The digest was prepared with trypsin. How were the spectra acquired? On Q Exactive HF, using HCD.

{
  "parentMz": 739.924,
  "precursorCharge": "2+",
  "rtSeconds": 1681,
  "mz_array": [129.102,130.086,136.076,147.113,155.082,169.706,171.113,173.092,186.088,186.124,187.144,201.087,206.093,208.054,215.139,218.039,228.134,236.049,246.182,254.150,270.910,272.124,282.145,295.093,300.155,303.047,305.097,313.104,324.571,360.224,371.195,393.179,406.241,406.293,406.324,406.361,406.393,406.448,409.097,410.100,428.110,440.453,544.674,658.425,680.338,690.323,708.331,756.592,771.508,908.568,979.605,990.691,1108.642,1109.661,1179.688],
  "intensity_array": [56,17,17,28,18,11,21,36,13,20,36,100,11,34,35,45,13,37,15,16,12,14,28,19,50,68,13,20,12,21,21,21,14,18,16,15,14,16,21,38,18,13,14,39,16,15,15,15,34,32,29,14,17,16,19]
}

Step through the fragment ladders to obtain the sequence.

The precursor m/z of 739.924 at charge 2+ translates to a neutral mass of 1477.833 Da.

The y-ion series, read from the C-terminus, with a start of 19.018 (water plus a proton):
y1 147.113: +128.095 = K
y2 246.182: +99.069 = V
y3 360.224: +114.042 = N
y(n) 658.425: +298.201 = a gap, left open
y(n) 771.508: +113.083 = L/I
y(n) 908.568: +137.060 = H
y(n) 979.605: +71.037 = A
y(n) 1108.642: +129.037 = E
y(n) 1179.688: +71.046 = A
Step from the last y ion to MH+: 299.15 = a gap consistent with L/I + W

Series: b; read from: N-terminus; start: a proton (1.007):
b2 201.087: +200.080 = a gap consistent with A + E, or C + P
b3 300.155: +99.068 = V
b4 371.195: +71.040 = A
b(n) 708.331: +337.136 = a gap, left open

So far the sequence reads [200.080 Da]VAEAHL[298.201 Da]NVK, with masses in place of the unread parts. L is written for L/I.

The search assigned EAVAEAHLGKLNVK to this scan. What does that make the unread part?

200.080: EA, 200.080 by calculation
298.201: GKL, 298.200 by calculation
Calculated mass 1477.825 Da; observed 1477.833 Da.

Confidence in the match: high
Assigned peaks: b_2 (201.087), y_1-H2O (129.102), b_3 (300.155), y_6 (658.425), a_2 (173.092), y_7 (771.508), y_8 (908.568), y_9 (979.605), y_1 (147.113), b_3-H2O (282.145), y_3 (360.224), b_4 (371.195), y_11 (1179.688), y_10 (1108.642), y_1-NH3 (130.086), a_7 (680.338), b_7 (708.331), b_7-H2O (690.323), y_2 (246.182), internal-AEA (272.124)